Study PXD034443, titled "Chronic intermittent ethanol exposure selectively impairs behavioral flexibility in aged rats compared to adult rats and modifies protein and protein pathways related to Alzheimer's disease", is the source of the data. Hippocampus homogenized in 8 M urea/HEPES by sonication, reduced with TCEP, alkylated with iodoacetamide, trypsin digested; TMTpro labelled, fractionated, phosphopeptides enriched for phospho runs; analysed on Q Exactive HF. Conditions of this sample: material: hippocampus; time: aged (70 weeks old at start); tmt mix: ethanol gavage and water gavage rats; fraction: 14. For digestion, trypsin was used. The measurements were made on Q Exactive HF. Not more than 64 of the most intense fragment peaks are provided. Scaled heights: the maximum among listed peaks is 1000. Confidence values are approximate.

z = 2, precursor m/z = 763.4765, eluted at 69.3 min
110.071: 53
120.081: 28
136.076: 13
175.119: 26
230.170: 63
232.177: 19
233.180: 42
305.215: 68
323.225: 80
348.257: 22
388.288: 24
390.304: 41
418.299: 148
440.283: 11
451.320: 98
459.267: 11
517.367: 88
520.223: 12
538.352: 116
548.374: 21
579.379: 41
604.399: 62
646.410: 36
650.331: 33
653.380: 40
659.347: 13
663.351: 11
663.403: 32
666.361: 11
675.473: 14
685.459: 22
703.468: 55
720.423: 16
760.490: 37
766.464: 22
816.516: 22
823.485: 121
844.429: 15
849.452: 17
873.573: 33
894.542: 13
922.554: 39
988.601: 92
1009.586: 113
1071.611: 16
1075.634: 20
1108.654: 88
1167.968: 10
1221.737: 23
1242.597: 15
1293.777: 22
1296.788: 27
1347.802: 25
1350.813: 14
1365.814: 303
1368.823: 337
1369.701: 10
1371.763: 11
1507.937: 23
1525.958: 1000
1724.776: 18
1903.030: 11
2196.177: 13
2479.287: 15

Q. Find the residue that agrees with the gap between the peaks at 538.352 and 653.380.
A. Taking the difference yields 115.028, in agreement with aspartate (D), residue mass 115.027.

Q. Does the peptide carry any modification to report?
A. Yes, it carries a TMTpro tag on the N-terminus and a TMTpro tag on K9.

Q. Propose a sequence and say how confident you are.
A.
- (tmtpro)-LVSVGLDSK(tmtpro) (99%)

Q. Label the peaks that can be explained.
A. tag ion (305.215); a1 (390.304); b1 (418.299); y1 (451.320); b2 (517.367); y2 (538.352); b3 (604.399); y3 (653.380); a4 (675.473); b4-H2O (685.459); b4 (703.468); b5 (760.490); y4 (766.464); y5 (823.485); b6 (873.573); y6 (922.554); b7 (988.601); y7 (1009.586); b8 (1075.634); y8 (1108.654)

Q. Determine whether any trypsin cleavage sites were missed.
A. No missed cleavages.

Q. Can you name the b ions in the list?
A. b1, b2, b3, b4, b5, b6, b7 and b8.

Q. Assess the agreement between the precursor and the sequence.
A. Theory gives m/z 763.4759; the error is then +0.8 ppm.